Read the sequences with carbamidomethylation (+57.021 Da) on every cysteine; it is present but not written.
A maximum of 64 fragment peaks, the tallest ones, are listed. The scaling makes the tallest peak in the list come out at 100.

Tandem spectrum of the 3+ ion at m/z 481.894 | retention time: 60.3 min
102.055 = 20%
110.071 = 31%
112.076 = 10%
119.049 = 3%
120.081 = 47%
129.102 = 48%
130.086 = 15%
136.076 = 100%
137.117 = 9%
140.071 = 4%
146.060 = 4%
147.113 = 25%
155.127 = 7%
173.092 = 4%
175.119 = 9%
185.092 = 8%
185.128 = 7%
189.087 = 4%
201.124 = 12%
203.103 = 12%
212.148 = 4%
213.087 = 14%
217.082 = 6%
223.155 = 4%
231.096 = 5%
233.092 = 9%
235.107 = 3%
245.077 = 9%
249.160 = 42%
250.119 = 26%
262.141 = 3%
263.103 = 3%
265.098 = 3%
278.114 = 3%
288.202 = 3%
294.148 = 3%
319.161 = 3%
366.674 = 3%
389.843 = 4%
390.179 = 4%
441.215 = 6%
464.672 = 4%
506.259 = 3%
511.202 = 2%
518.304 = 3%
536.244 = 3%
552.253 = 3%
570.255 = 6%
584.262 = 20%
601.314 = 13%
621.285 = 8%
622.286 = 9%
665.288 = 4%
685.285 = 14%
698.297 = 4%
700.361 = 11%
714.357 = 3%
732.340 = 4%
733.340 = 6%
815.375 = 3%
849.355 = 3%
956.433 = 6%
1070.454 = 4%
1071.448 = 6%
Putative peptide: YLPDEKDTYGN(+0.98)K
ID confidence: 99%
Close rivals: none
Elemental formula: C64H94N14O24
Calculated mass: 1442.6565 Da
Backbone bonds with an ion: 6 of 11
Species: Homo sapiens
Residues whose order the peaks leave open: Y1-L2, D4-K6, D7-Y9
Assignments:
  136.076 Y immonium
  129.102 y1-H2O
  249.160 a2
  147.113 y1
  102.055 E immonium
  584.262 y10^2+
  130.086 y1-NH3
  1070.454 y9
  390.179 y10^3+ isotope
  389.843 y10^3+
  698.297 y6
  319.161 y3
  262.141 y2

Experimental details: The biological material was derived from Homo sapiens. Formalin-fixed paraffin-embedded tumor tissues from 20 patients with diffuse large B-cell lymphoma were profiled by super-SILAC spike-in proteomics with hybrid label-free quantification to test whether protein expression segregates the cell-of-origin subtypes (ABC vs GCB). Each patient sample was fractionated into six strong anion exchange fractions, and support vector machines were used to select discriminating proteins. Digestion of the proteins employed trypsin. The spectra were recorded with HCD fragmentation.